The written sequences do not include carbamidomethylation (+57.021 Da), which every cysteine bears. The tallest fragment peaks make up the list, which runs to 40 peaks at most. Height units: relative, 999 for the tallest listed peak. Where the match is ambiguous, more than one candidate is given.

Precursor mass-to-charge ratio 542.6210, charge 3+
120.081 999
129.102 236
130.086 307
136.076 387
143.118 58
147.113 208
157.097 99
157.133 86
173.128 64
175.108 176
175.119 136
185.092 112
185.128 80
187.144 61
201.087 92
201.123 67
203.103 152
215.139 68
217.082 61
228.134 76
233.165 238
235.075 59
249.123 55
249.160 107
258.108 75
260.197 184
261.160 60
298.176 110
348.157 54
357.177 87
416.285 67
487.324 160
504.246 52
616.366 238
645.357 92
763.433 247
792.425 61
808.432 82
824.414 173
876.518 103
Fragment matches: y1 (147.11); y2 (260.20); y4 (416.29); y5 (487.32); y6 (616.37); y7 (763.43); y8 (876.52); b2 (203.10); y1-H2O (129.10); y1-NH3 (130.09); b2-H2O (185.09); b3-H2O (298.18); a2 (175.11); internal GV (157.10); internal LA-CO (157.13); internal LA (185.13); internal TL-CO (187.14); internal AE (201.09); internal TL (215.14); internal ES (217.08); internal AGV (228.13); internal LF-CO (233.17); internal SM(ox) (235.08); internal EAG (258.11); internal LF (261.16); internal SM(ox)L (348.16); internal EAGV (357.18); immonium F (120.08)
Rank 1: TTLAESM(ox)LFEAGVIK
ID confidence: very strong, 99%
Modifications: oxidation on M7 | Calculated monoisotopic mass: 1624.8382 Da | Residues the ladder does not order: L3-M7, G12-V13

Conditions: Peptides were produced with trypsin as the protease. Setup: Q Exactive, HCD.